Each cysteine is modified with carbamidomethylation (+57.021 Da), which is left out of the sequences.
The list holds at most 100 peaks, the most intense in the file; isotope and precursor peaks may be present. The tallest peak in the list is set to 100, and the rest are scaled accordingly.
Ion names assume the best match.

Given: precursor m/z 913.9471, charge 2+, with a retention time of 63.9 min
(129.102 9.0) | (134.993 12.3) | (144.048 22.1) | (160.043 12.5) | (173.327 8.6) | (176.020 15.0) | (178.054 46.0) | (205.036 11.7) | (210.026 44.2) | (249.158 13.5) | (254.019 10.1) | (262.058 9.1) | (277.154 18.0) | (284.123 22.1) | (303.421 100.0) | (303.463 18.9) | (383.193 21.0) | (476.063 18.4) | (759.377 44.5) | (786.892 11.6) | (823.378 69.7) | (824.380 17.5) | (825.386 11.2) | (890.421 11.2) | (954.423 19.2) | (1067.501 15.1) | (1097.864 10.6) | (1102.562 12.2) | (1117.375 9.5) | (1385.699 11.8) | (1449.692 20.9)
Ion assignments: y(7) = 823.378 | y(8) +M = 954.423 | y(9) +L = 1067.501 | y(13) = 1449.692 | b(2) +IY = 277.154 | y(7)-CH4SO = 759.377 | y(8)-CH4SO = 890.421 | y(13)-CH4SO = 1385.699 | a(2) = 249.158 | internal PGE = 284.123 | internal PGEV = 383.193 | y(7) 13C = 824.380 | y(7) 13C2 = 825.386
Top hit: IYTPGEVLMPEAGFM(ox)R [90%]
Theoretical neutral mass: 1825.8743 Da
Error: +2.9 ppm
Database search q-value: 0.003
Protein's organism: Drosophila virilis
Observed mass: 1825.880 Da

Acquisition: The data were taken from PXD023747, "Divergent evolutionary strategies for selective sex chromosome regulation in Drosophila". Origin (species): Drosophila virilis. Recorded for this sample: treatment: FLAG-only control pull-down; extract: anti-FLAG affinity purification, on-bead tryptic digest. Cleaved with trypsin. For these measurements the instrument was Q Exactive HF and fragmentation was done by HCD.